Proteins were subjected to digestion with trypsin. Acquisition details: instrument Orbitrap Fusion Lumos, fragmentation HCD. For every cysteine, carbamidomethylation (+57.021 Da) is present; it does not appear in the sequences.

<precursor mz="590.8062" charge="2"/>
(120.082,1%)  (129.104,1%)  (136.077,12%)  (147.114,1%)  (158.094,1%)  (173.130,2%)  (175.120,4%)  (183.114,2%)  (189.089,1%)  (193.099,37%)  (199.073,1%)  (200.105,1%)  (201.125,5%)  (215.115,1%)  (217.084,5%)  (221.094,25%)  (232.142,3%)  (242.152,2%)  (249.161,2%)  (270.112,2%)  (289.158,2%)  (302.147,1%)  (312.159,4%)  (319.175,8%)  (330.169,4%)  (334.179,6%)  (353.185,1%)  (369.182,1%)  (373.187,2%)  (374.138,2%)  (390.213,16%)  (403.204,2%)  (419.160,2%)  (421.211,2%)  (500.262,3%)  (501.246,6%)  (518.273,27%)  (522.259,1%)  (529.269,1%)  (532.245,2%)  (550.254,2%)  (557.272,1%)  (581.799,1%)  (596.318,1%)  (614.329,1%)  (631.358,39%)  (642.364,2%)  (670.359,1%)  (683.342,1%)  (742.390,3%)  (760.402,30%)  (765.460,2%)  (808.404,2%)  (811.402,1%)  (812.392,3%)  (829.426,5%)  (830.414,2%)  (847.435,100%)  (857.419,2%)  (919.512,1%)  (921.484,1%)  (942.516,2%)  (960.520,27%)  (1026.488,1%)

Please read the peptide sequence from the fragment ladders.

Precursor neutral mass is 1179.598 Da (m/z 590.8062, charge state 2+).

In the y series, reading runs from the C-terminus and begins at water plus a proton (19.018):
y1 175.120: +156.102 = R
y2 232.142: +57.022 = G
y3 319.175: +87.033 = S
y4 390.213: +71.038 = A
y5 518.273: +128.060 = Q
y6 631.358: +113.085 = L/I
y7 760.402: +129.044 = E
y8 847.435: +87.033 = S
y9 960.520: +113.085 = L/I
Gap between the last y ion and the whole peptide (MH+): 220.09 = possibly G + Y

Series: b; read from: N-terminus; start: a proton (1.007):
b2 221.094: +220.087 = possibly G + Y
b3 334.179: +113.085 = L/I
b4 421.211: +87.032 = S
b5 550.254: +129.043 = E

Result: {220.087}LSELQASGR, incomplete where a mass is shown. L is written for L/I.

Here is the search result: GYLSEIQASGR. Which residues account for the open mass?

220.087 = GY (calculated 220.085)
Whole peptide: calculated 1179.588 Da, measured 1179.598.

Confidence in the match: 0.99
Assigned peaks: [(175.120, "y1"), (232.142, "y2"), (319.175, "y3"), (390.213, "y4"), (518.273, "y5"), (631.358, "y6"), (760.402, "y7"), (847.435, "y8"), (960.520, "y9"), (221.094, "b2"), (334.179, "b3"), (421.211, "b4"), (550.254, "b5"), (158.094, "y1-NH3"), (215.115, "y2-NH3"), (302.147, "y3-NH3"), (373.187, "y4-NH3"), (500.262, "y5-H2O"), (501.246, "y5-NH3"), (614.329, "y6-NH3"), (742.390, "y7-H2O"), (829.426, "y8-H2O"), (830.414, "y8-NH3"), (942.516, "y9-H2O"), (403.204, "b4-H2O"), (532.245, "b5-H2O"), (193.099, "a2"), (522.259, "a5"), (581.799, "parent-H2O²⁺"), (173.130, "int LS-CO"), (183.114, "int LS-H2O"), (189.089, "int SE-CO"), (199.073, "int SE-H2O"), (200.105, "int QA"), (201.125, "int LS"), (217.084, "int SE"), (242.152, "int IQ"), (312.159, "int LSE-H2O"), (330.169, "int LSE"), (136.077, "imm Y")]